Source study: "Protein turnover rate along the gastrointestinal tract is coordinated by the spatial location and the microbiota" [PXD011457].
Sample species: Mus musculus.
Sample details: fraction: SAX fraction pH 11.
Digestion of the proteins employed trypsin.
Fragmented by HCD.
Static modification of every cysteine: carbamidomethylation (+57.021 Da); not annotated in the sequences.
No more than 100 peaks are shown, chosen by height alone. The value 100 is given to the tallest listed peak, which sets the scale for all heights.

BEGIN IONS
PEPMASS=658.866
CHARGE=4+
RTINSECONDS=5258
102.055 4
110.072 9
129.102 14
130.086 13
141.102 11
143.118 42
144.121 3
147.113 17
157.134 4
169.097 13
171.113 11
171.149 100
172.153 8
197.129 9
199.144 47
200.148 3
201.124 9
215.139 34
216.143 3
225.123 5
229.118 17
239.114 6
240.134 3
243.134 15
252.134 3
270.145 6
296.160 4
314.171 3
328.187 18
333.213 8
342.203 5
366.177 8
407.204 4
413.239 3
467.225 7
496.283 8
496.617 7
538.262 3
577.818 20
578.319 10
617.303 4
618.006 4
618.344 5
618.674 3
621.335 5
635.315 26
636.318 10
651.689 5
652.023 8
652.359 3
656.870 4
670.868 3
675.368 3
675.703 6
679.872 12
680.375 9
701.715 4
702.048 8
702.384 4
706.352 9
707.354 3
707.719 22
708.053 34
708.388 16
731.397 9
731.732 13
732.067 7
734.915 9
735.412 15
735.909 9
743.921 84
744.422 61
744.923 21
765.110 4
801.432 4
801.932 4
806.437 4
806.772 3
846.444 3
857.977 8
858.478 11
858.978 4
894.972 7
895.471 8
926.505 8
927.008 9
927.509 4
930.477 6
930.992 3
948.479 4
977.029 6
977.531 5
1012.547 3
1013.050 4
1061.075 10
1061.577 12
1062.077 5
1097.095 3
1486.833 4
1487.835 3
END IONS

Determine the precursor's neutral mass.
2631.435 Da, from (m/z − 1.00728) × 4.

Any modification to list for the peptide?
None.

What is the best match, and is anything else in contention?
1. VVEIAPATHLDPQLRSRLTSDSVK, 99%

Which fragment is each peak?
y1 147.113, y3 333.213, y13 1486.833, y13^2 743.921, y13^3 496.283, y14^2 801.432, y15^2 857.977, y16^2 926.505, y16^3 618.006, y17^2 977.029, y17^3 651.689, y18^2 1012.547, y18^3 675.368, y19^2 1061.075, y19^3 707.719, y20^3 731.397, b2 199.144, b3 328.187, y1-18 129.102, y1-17 130.086, y13-18^2 734.915, y13-17^2 735.412, a2 171.149, internal-AP-28 141.102, internal-AP 169.097, internal-LT-18 197.129, internal-VE-28 201.124, internal-LT 215.139, internal-EI-18 225.123, internal-VE 229.118, internal-TH 239.114, internal-APA 240.134, internal-EI 243.134, internal-PAT-18 252.134, internal-PAT 270.145, internal-EIA-18 296.160, internal-EIA 314.171, internal-VEI 342.203, internal-HLD 366.177, internal-PATH 407.204, internal-VEIA 413.239, internal-THLD 467.225, internal-PATHLD 635.315, imm. E 102.055, imm. H 110.072, a2+i 172.153, b2+i 200.148, internal-LT+i 216.143, y13^3+i 496.617, y16^3+i 618.344, y16^3+2i 618.674, internal-PATHLD+i 636.318, y17^3+i 652.023, y17^3+2i 652.359, y18^3+i 675.703, y19^3+i 708.053, y19^3+2i 708.388, y20^3+i 731.732, y20^3+2i 732.067, y13-17^2+i 735.909, y13^2+i 744.422, y13^2+2i 744.923, y14^2+i 801.932, y15^2+i 858.478, y15^2+2i 858.978, y16^2+i 927.008, y16^2+2i 927.509, y17^2+i 977.531, y18^2+i 1013.050, y19^2+i 1061.577, y19^2+2i 1062.077, y13+i 1487.835

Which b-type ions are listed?
b2 and b3.